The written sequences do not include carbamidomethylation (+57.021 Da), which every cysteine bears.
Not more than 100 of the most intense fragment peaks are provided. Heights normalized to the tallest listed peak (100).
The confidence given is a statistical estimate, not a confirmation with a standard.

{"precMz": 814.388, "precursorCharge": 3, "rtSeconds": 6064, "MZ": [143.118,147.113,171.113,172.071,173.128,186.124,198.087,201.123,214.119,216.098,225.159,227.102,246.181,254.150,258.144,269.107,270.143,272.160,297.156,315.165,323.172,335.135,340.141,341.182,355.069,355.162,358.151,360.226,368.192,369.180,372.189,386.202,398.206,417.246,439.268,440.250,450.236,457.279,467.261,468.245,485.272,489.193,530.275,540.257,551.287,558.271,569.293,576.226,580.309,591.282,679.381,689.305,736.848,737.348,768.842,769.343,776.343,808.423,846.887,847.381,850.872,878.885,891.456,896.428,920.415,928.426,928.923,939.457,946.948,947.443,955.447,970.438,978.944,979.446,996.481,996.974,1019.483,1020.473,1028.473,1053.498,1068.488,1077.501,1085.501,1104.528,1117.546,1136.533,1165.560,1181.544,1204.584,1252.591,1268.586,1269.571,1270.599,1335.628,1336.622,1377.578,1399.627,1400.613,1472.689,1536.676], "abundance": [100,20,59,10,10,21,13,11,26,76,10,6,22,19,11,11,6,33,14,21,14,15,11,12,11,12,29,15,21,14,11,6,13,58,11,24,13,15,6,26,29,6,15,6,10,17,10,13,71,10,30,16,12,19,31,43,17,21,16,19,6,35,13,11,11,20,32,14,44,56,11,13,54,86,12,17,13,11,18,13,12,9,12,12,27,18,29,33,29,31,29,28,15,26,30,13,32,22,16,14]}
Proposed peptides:
  GLTNVTVGYHMSPEM(ox)EVYGNVK (prob. 60%)
  GLTNVTVGYHM(ox)SPEMEVYGNVK (prob. 35%)
These differ only in where the modification sits.
Source protein: Major outer membrane protein (Bd0427, Q6MQN4); Residues: 191-212; Observed mass: 2440.142 Da
Peak assignments (first sequence): 143.12 (a2), 147.11 (y1), 171.11 (b2), 172.07 (GN internal), 173.13 (VT-CO internal), 186.12 (NV-CO internal), 198.09 (TN-H2O internal), 201.12 (VT internal), 214.12 (NV internal), 216.10 (TN internal), 227.10 (PE internal), 246.18 (y2), 254.15 (b3-H2O), 258.14 (TVG internal), 269.11 (HM internal), 272.16 (b3), 297.16 (TNV-H2O internal), 315.17 (TNV internal), 335.14 (YGN internal), 358.15 (GYH internal), 360.23 (y3), 368.19 (b4-H2O), 369.18 (b4-NH3), 386.20 (b4), 417.25 (y4), 457.28 (a5), 467.26 (b5-H2O), 468.25 (b5-NH3), 485.27 (b5), 489.19 (GYHM internal), 569.29 (b6-NH3), 580.31 (y5), 591.28 (y10^2), 679.38 (y6), 736.85 (y13-CH4SO^2), 737.35 (y13-CH4SO^2 isotope), 768.84 (y13^2), 769.34 (y13^2 isotope), 808.42 (y7), 846.89 (y15-CH4SO^2), 847.38 (y15-CH4SO^2 isotope), 878.89 (y15^2), 891.46 (y8-CH4SO), 928.43 (y16^2), 928.92 (y16^2 isotope), 946.95 (y17-CH4SO^2), 947.44 (y17-CH4SO^2 isotope), 955.45 (y8), 970.44 (y17-NH3^2), 978.94 (y17^2), 979.45 (y17^2 isotope), 996.48 (y18-CH4SO^2), 996.97 (y18-CH4SO^2 isotope), 1019.48 (y18-H2O^2), 1028.47 (y18^2), 1053.50 (y19-CH4SO^2), 1085.50 (y19^2), 1117.55 (y10-CH4SO), 1181.54 (y10), 1204.58 (y11-CH4SO), 1268.59 (y11), 1335.63 (y12-CH4SO), 1336.62 (y12-CH4SO isotope), 1399.63 (y12), 1472.69 (y13-CH4SO), 1536.68 (y13)

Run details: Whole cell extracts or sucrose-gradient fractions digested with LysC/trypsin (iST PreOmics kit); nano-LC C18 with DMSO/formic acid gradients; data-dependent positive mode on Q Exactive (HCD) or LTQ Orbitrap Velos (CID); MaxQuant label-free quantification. Sample conditions: organism: Bdellovibrio bacteriovorus; material: cells; extract: whole cell extract; method: Q Exactive, HCD, 120 min gradient. The protease here was trypsin. Fragmented using HCD.